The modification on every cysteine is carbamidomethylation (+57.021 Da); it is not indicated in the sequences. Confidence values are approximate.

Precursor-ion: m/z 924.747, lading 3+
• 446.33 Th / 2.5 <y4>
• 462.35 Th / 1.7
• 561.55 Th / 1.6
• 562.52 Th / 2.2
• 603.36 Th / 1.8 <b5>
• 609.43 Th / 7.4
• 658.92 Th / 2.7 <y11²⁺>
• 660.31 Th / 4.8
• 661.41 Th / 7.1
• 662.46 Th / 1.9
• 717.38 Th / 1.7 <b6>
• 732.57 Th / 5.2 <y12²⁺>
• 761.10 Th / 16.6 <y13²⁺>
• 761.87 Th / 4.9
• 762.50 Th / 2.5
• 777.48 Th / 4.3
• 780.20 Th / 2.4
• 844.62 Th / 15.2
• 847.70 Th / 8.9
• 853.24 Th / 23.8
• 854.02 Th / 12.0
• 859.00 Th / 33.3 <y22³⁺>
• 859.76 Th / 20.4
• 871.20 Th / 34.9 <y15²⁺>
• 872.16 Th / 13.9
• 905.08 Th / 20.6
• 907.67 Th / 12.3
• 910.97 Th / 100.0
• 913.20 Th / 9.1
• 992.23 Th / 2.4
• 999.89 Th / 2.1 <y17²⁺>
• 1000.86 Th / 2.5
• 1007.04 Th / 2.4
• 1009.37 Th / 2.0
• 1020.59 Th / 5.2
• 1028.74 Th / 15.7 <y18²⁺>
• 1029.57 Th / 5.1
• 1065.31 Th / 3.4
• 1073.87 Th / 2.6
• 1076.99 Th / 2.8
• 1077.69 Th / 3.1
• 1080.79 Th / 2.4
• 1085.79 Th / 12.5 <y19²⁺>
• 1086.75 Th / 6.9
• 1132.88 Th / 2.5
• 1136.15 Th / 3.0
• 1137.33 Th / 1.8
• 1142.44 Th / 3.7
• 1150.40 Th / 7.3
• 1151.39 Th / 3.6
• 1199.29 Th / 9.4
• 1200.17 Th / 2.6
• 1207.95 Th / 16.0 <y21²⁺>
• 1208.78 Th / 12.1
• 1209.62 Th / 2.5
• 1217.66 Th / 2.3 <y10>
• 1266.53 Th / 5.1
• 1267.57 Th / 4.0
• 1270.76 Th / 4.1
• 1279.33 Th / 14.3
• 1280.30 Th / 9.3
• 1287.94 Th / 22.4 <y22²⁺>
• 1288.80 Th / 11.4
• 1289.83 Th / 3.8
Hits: {"VVCDENGSK[+43.0058]GYGFVHFETQEAAER": "moderate"}
Precursor neutral mass: 2771.219 Da

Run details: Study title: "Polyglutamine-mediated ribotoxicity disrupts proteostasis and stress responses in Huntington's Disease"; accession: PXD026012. Species listed for the study: Homo sapiens and Mus musculus. Experimental condition: method: CID, ion trap MS/MS peak list (MaxQuant). For digestion, trypsin was used. Low-resolution MS/MS; allow 0.5 m/z on fragment masses.